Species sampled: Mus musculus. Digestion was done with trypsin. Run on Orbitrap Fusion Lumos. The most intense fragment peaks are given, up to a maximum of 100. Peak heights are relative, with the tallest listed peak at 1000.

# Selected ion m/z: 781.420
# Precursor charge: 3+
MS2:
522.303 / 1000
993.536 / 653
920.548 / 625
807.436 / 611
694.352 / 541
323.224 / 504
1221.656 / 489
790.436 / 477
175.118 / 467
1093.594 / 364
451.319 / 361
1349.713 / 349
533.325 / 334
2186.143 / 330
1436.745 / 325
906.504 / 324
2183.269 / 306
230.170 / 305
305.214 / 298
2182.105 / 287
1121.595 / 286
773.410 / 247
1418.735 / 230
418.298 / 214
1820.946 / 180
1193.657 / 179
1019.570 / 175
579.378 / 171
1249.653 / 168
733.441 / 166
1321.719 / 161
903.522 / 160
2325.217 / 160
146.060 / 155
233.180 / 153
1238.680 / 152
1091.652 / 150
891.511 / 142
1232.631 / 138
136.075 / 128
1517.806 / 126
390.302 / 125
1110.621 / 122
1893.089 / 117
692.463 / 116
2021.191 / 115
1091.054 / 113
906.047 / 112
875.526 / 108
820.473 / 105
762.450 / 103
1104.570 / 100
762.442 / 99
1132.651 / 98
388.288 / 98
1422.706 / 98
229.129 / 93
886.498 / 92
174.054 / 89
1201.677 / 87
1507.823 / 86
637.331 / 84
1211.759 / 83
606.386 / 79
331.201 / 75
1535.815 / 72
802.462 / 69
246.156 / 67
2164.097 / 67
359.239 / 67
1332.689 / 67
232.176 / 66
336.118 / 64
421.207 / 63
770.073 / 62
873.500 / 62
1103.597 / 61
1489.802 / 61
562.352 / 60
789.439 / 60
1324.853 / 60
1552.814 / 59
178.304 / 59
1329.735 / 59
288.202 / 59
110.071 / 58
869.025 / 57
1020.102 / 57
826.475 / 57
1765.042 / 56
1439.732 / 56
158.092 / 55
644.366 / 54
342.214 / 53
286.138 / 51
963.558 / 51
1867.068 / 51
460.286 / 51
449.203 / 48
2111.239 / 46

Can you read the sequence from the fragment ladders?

The precursor has m/z 781.420 and charge 3+, which gives a neutral mass of 2341.238 Da.

For the y series, read from the C-terminus and start from water plus a proton (19.018):
y1 175.118: +156.100 = R
y2 246.156: +71.038 = A
y3 359.239: +113.083 = L/I
y4 522.303: +163.064 = Y
y5 637.331: +115.028 = D
y6 694.352: +57.021 = G
y7 807.436: +113.084 = L/I
y8 906.504: +99.068 = V
y9 993.536: +87.032 = S
y10 1121.595: +128.059 = Q
y11 1249.653: +128.058 = Q
y12 1439.732: +190.079 = W(+3.99)
y13 1552.814: +113.082 = L/I
Remainder from the last y ion to MH+: 789.43 = residues left unassigned

b ladder, read from the N-terminal end, beginning with a proton (1.007):
b 790.436: +789.429 = residues left unassigned
b 903.522: +113.086 = L/I
b 1093.594: +190.072 = W(+3.99)
b 1221.656: +128.062 = Q
b 1349.713: +128.057 = Q
b 1436.745: +87.032 = S
b 1535.815: +99.070 = V
b 1820.946: +285.131 = a gap consistent with E + R, or V + W

That gives (789.429 Da)LW[Trp->Kynurenin]QQSVLGDYLAR; these steps do not settle the rest. Leu and Ile weigh the same, so both are written L.

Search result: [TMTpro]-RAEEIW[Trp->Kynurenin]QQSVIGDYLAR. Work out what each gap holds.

789.429: [TMTpro]-RAEE, 789.431 by calculation
The whole peptide comes to 2341.235 Da, against 2341.238 measured.

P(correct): 90%
What each peak is: 136.075 -> Imm-Y, 158.092 -> y1-NH3, 175.118 -> y1, 229.129 -> y2-NH3, 246.156 -> y2, 286.138 -> int IGD, 305.214 -> cleaved tag, 331.201 -> b3 2+, 336.118 -> int GDY, 342.214 -> y3-NH3, 359.239 -> y3, 449.203 -> int IGDY, 522.303 -> y4, 637.331 -> y5, 644.366 -> b3-NH3, 694.352 -> y6, 762.442 -> a4, 773.410 -> b4-NH3, 790.436 -> b4, 807.436 -> y7, 875.526 -> a5, 886.498 -> b5-NH3, 903.522 -> b5, 906.504 -> y8, 993.536 -> y9, 1093.594 -> b6, 1104.570 -> y10-NH3, 1121.595 -> y10, 1193.657 -> a7, 1221.656 -> b7, 1232.631 -> y11-NH3, 1249.653 -> y11, 1321.719 -> a8, 1332.689 -> b8-NH3, 1349.713 -> b8, 1418.735 -> b9-H2O, 1422.706 -> y12-NH3, 1436.745 -> b9, 1439.732 -> y12, 1507.823 -> a10, 1517.806 -> b10-H2O, 1535.815 -> b10, 1552.814 -> y13, 1820.946 -> b13